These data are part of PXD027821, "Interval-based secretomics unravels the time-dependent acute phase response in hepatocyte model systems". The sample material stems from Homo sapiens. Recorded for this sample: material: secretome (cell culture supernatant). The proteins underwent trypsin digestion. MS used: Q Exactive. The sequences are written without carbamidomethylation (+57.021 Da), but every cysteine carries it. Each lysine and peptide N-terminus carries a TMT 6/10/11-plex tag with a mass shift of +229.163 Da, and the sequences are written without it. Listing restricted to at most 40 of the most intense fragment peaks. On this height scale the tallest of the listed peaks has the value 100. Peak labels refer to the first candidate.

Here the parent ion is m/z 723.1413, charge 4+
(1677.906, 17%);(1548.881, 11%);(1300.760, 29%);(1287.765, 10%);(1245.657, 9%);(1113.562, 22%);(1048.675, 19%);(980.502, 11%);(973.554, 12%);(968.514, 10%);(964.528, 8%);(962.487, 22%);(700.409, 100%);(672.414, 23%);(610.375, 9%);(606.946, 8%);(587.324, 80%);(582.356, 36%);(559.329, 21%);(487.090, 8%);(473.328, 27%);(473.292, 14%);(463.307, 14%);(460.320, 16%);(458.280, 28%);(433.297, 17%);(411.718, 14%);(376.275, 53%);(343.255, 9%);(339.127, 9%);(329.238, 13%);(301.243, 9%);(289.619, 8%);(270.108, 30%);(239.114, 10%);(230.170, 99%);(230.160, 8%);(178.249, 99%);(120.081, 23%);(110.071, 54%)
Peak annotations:
* 376.28 = y1
* 460.32 = y4(2+)
* 1048.68 = y5
* 582.36 = y6(2+)
* 1300.76 = y7
* 1548.88 = y9
* 1677.91 = y10
* 329.24 = b1
* 458.28 = b2
* 587.32 = b3
* 700.41 = b4
* 1113.56 = b9
* 301.24 = a1
* 559.33 = a3
* 672.41 = a4
* 239.11 = internal TH
* 270.11 = internal PGD
* 110.07 = imm H
* 120.08 = imm F
* 230.17 = whole tag
Interpretation: VEELPGDSGVEFTHDESVKK
Confidence: 99%
Modified residues: only the fixed ones
Matched intensity: 68%
Measured neutral mass: 2888.536 Da
Residues whose order the peaks leave open: P5-G9, F12-T13, S17-K19